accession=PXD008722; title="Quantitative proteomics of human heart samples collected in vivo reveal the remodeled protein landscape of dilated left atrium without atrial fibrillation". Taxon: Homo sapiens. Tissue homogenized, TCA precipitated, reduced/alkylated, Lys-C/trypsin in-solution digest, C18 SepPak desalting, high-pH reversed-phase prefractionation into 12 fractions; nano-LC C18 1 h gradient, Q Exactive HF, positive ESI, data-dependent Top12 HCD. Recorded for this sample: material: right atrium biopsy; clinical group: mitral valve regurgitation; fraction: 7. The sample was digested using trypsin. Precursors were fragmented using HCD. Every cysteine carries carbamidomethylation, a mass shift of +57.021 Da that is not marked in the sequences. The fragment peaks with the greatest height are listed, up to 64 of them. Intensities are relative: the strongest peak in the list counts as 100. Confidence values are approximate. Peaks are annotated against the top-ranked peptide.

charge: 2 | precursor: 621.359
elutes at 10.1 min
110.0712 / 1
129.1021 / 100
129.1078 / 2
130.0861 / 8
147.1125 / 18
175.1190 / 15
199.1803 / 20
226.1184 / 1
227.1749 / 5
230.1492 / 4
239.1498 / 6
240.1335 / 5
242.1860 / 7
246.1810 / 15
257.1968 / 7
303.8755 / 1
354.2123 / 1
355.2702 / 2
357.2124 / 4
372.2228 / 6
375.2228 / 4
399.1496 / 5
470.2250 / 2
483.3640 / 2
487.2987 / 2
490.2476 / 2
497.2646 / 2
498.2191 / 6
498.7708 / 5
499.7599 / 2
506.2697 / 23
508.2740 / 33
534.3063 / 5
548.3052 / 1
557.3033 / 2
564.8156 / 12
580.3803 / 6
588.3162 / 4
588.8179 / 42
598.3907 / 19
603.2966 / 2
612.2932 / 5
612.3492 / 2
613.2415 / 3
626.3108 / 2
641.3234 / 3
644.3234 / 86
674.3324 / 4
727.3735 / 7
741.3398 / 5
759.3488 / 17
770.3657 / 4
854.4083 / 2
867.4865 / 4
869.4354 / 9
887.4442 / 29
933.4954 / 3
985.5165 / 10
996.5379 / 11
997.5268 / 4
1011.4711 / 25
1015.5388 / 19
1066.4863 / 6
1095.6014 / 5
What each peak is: y1 +K = 147.11, y2 +V = 246.18, y3 +E = 375.22, y4 +N(deam) = 490.25, y6 +PG = 644.32, y7 +D = 759.35, y8 +K = 887.44, y9 +K = 1015.54, y9^2 = 508.27, y10^2 +L = 564.82, b2 +LL = 227.17, b3 +K = 355.27, b4 +K = 483.36, b5 +D = 598.39, b8 +PGN(deam) = 867.49, b9 +E = 996.54, b9^2 = 498.77, b10 +V = 1095.60, b10^2 = 548.31, y1-18 = 129.10, y1-17 = 130.09, y3-18 = 357.21, y6-18 = 626.31, y7-18 = 741.34, y8-18 = 869.44, y9-18 = 997.53, y9-17^2 = 499.76, b5-18 = 580.38, a2 = 199.18, precursor-18^2 = 612.35, internal-LK = 242.19, internal-KK = 257.20, internal-KKD = 372.22, internal-PGN(deam)E = 399.15, internal-PGN(deam)EV = 498.22
Possible identities: {"LLKKDPGN(deam)EVK": "99%"}
Mods: deamidation on N8
Formula: C55H96N14O18
Monoisotopic mass: 1240.7027 Da
Backbone bonds with an ion: 9 of 10
Protein: Enoyl-CoA delta isomerase 2 (ECI2, O75521)
Position in protein: 52-62
Stretches of unproven order: P6-G7